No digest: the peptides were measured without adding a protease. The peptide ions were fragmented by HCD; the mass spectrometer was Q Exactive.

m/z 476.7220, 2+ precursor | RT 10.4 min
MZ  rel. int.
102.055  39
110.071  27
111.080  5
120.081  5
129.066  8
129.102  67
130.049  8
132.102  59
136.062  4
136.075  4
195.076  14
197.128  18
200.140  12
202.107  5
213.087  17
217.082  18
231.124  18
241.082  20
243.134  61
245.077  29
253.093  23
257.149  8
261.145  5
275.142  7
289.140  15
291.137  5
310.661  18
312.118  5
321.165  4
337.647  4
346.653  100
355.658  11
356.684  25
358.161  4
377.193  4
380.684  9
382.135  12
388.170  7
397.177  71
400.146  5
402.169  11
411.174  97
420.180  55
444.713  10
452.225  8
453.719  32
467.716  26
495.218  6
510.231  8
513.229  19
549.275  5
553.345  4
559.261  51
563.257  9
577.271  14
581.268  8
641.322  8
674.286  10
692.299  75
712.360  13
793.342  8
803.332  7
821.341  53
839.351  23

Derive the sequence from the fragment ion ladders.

The precursor ion (m/z 476.7220, charge 2+) has a neutral mass of 951.429 Da.

The y ladder begins at 19.018 (water plus a proton) and is read from the C-terminus:
y1 132.102: +113.084 = L/I
y2 261.145: +129.043 = E
y4 513.229: +252.084 = possibly D + H
y5 641.322: +128.093 = K
y6 712.360: +71.038 = A
Final y -> MH+: 240.08 = possibly C + H

b series, read from the N-terminus, starting from a proton (1.007):
b2 241.082: +240.075 = possibly C + H
b3 312.118: +71.036 = A
b5 577.271: +265.153 = possibly H + K
b6 692.299: +115.028 = D
b7 821.341: +129.042 = E
What is left from the last b ion to MH+ less water: 113.09 = L/I

Given the precursor mass, the b ion at 577.271 and the y ion at 513.229 break bonds that are 137.06 apart: H

Reading, N- to C-terminus: (240.075 Da)AKHDEL (unresolved stretches are given as masses). Leu and Ile weigh the same, so both are written L.

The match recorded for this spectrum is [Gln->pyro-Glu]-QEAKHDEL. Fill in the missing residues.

240.075 = [Gln->pyro-Glu]-QE (calculated 240.075)
Peptide mass: 951.430 Da (calculated).

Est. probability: 0.99
Labelled peaks:
mz,ion
132.102,y1
261.145,y2
513.229,y4
641.322,y5
321.165,y5^2+
712.360,y6
356.684,y6^2+
241.082,b2
312.118,b3
577.271,b5
289.140,b5^2+
692.299,b6
346.653,b6^2+
821.341,b7
411.174,b7^2+
243.134,y2-H2O
358.161,y3-H2O
495.218,y4-H2O
559.261,b5-H2O
674.286,b6-H2O
337.647,b6-H2O^2+
803.332,b7-H2O
402.169,b7-H2O^2+
213.087,a2
549.275,a5
793.342,a7
467.716,precursor-H2O^2+
200.140,internal AK
217.082,internal DE-CO
245.077,internal DE
253.093,internal HD
382.135,internal HDE
452.225,internal AKHD
510.231,internal KHDE
102.055,immonium E
110.071,immonium H